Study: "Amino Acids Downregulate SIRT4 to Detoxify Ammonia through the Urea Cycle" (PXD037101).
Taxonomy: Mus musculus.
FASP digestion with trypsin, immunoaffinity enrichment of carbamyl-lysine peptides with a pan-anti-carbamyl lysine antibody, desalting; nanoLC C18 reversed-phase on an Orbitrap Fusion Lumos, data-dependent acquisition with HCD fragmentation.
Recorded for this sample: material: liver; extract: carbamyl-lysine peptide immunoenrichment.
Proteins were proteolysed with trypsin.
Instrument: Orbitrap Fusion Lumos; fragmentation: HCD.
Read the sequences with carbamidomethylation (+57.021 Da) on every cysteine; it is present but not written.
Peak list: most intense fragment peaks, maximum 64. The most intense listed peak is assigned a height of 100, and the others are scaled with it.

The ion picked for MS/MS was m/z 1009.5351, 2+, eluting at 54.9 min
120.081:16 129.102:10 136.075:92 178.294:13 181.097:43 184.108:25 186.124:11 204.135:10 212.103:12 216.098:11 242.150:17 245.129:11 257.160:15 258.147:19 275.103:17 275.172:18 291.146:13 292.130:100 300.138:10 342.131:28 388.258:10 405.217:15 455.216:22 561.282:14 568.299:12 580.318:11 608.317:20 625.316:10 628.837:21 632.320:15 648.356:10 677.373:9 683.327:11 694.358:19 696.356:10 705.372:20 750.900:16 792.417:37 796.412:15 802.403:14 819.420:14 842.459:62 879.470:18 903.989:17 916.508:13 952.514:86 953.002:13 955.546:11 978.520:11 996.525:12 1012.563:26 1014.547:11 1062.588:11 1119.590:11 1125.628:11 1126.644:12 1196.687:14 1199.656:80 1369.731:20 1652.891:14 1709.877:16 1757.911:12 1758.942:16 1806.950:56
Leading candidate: NPPGPWGLPFIGHMLTVGK
Match confidence: high
Modifications: none | Elemental formula: C96H144N24O22S | Calculated monoisotopic mass: 2017.0608 Da | Precursor mass error: -2.5 ppm | Share of listed intensity explained: 44% | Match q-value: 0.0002 | Taxon: Mus musculus | Order not shown by the fragments: P3-G4, P5-L8, P9-F10, G12-V17, G18-K19
Assigned peaks: 204.14 [y2 +GK], 842.46 [y8], 955.55 [y9 +I], 1199.66 [y11 +PF], 1652.89 [y15], 1806.95 [y17 +PG], 903.99 [y17++], 952.51 [y18++ +P], 212.10 [b2 +NP], 819.42 [b8], 129.10 [y1-H2O], 186.12 [y2-H2O], 648.36 [y12-NH3++], 291.15 [b3-H2O], 292.13 [b3-NH3], 802.40 [b8-NH3], 184.11 [a2], 258.15 [int. TVG], 608.32 [int. PGPWGL], 120.08 [immonium F]